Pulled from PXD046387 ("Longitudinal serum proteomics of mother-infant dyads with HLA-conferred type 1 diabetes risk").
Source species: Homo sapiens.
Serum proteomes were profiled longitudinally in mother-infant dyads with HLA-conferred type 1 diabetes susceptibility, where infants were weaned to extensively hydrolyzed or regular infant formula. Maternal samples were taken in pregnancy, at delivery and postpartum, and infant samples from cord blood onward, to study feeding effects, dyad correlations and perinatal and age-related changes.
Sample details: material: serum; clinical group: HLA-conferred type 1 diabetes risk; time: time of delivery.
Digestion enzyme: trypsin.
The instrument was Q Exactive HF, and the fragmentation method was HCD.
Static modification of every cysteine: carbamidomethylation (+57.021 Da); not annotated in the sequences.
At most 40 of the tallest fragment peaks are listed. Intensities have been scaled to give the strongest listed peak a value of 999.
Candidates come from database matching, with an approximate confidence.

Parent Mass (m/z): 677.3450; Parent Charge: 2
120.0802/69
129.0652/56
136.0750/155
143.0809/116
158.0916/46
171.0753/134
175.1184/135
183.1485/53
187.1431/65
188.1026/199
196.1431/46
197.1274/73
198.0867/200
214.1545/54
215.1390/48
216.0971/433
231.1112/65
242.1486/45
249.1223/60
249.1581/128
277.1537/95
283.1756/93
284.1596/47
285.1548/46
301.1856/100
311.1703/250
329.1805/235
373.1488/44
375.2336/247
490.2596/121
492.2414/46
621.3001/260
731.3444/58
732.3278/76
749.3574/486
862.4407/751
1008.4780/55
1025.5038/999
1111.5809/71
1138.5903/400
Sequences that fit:
* NTLYLQMN[Deamidated]SLR [near certain]
Formula: C58H96N16O19S; Precursor error: -0.3 ppm; Intensity explained: 86%; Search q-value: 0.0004; Order not shown by the fragments: N1-T2, S9-L10
Matched peaks: 175.1184 (y(1)) | 375.2336 (y(3)) | 490.2596 (y(4)) | 621.3001 (y(5)) | 749.3574 (y(6)) | 862.4407 (y(7)) | 1025.5038 (y(8)) | 1138.5903 (y(9)) | 216.0971 (b(2)) | 329.1805 (b(3)) | 492.2414 (b(4)) | 158.0916 (y(1)-NH3) | 731.3444 (y(6)-H2O) | 732.3278 (y(6)-NH3) | 1008.4780 (y(8)-NH3) | 198.0867 (b(2)-H2O) | 311.1703 (b(3)-H2O) | 188.1026 (a(2)) | 301.1856 (a(3)) | 187.1431 (int. TL-CO) | 197.1274 (int. TL-H2O) | 214.1545 (int. LQ-CO) | 215.1390 (int. TL) | 242.1486 (int. LQ) | 249.1581 (int. LY-CO) | 277.1537 (int. LY) | 136.0750 (immonium Y)